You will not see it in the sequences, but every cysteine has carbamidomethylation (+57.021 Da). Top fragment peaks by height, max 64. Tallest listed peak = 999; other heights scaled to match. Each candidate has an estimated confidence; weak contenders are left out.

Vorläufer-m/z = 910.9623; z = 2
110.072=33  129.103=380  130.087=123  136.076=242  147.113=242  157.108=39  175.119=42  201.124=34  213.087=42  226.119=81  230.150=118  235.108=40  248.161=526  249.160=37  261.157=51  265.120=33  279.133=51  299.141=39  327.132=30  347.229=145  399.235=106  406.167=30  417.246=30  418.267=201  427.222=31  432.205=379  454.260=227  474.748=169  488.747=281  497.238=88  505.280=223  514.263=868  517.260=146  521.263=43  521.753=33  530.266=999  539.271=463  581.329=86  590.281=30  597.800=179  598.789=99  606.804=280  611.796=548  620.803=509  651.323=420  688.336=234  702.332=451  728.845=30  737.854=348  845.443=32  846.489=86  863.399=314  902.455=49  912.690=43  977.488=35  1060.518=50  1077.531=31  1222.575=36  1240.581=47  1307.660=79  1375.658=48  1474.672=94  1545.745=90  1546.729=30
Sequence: RIEDHPDITYYAVTK
Confidence: 0.99
Mods: none
Elemental formula: C82H125N21O26
Calculated mass: 1819.9105 Da
Precursor mass error: -0.2 ppm
Explained intensity: 77%
Bond coverage: 11 of 14
Protein match: Methylenetetrahydrofolate reductase 1 (NCU07690, Q7S830)
Organism: Neurospora crassa
Ion assignments: 530.266 is b9-H2O 2+ | 514.263 is b4 | 611.796 is b10-H2O 2+ | 248.161 is y2 | 620.803 is b10 2+ | 539.271 is b9 2+ | 702.332 is b11 2+ | 651.323 is b5 | 129.103 is y1-H2O | 432.205 is b7 2+ | 737.854 is b12 2+ | 863.399 is b7 | 488.747 is b8 2+ | 147.113 is y1 | 136.076 is imm(Y) | 418.267 is y4 | 347.229 is y3 | 130.087 is y1-NH3 | 230.150 is y2-H2O | 399.235 is b3 | 497.238 is b4-NH3 | 581.329 is y5 | 1307.660 is y11 | 1060.518 is b9-NH3 | 902.455 is p-NH3 2+ | 213.087 is internal PD | 235.108 is internal YA | 299.141 is internal YY-CO | 201.124 is internal VT | 265.120 is internal TY | 110.072 is imm(H) | 845.443 is y7 | 427.222 is internal PDIT | 1077.531 is b9 | 590.281 is internal PDITY | 327.132 is internal YY | 728.845 is b12-H2O 2+

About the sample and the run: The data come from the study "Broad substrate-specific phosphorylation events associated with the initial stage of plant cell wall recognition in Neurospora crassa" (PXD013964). Derived from Neurospora crassa. Conditions of this sample: strain: FGSC 2489; genotype: wild type; medium: Vogel's salts, pre-grown on 2% sucrose; treatment: D-xylose; dose: 2 mM; time: 2 minute. The peptides result from digestion with trypsin. The data come from Q Exactive.